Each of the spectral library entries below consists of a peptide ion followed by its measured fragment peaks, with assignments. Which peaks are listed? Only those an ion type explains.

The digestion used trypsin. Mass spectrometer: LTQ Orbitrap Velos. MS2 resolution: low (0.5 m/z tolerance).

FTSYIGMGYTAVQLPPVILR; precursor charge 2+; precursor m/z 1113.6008
401.2|5% [y3+]; 597.4|3% [y5+]; 677.5|2% [y6-NH3+]; 694.5|100% [y6+]; 695.4|35% [y6+ M+1];
800.4|2% [b7+]; 807.5|15% [y7+]; 808.5|9% [y7+ M+1]; 839.4|3% [b8-H2O+]; 935.6|21% [y8+];
936.6|9% [y8+ M+1]; 1002.4|2% [b9-H2O+]; 1017.6|2% [y9-NH3+]; 1020.4|3% [b9+]; 1021.5|3% [b9+ M+1];
1034.7|12% [y9+]; 1035.6|7% [y9+ M+1]; 1105.7|6% [y10+]; 1106.6|3% [y10+ M+1]; 1174.4|4% [b11-H2O+];
1175.4|2% [b11-H2O+ M+1]; 1192.5|4% [b11+]; 1193.6|3% [b11+ M+1]; 1206.7|9% [y11+]; 1207.7|4% [y11+ M+1];
1273.6|5% [b12-H2O+]; 1274.6|4% [b12-H2O+ M+1]; 1291.5|6% [b12+]; 1292.5|5% [b12+ M+1]; 1369.8|5% [y12+];
1370.7|3% [y12+ M+1]; 1401.6|3% [b13-H2O+]; 1419.6|6% [b13+]; 1420.6|5% [b13+ M+1]; 1426.8|9% [y13+];
1427.8|6% [y13+ M+1]; 1514.7|11% [b14-H2O+]; 1532.6|38% [b14+]; 1533.6|32% [b14+ M+1]; 1614.8|8% [y15+];
1615.8|6% [y15+ M+1]; 1825.8|4% [b17+]; 1826.8|3% [b17+ M+1]
Confidence: 99%

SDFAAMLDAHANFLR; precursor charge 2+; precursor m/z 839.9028
492.3|18% [b5+]; 549.4|25% [y4+]; 605.4|26% [b6-H2O+]; 620.4|37% [y5+]; 736.4|22% [b7+];
757.5|59% [y6+]; 796.6|20% [y14++]; 828.6|86% [y7+]; 829.7|40% [y7+ M+1]; 922.6|18% [b9+];
943.4|100% [y8+]; 944.4|22% [y8+ M+1]; 1056.5|79% [y9+]; 1057.6|17% [y9+ M+1]; 1059.5|28% [b10+];
1130.6|22% [b11+]; 1187.6|48% [y10+]; 1258.7|20% [y11+]
Confidence: 99%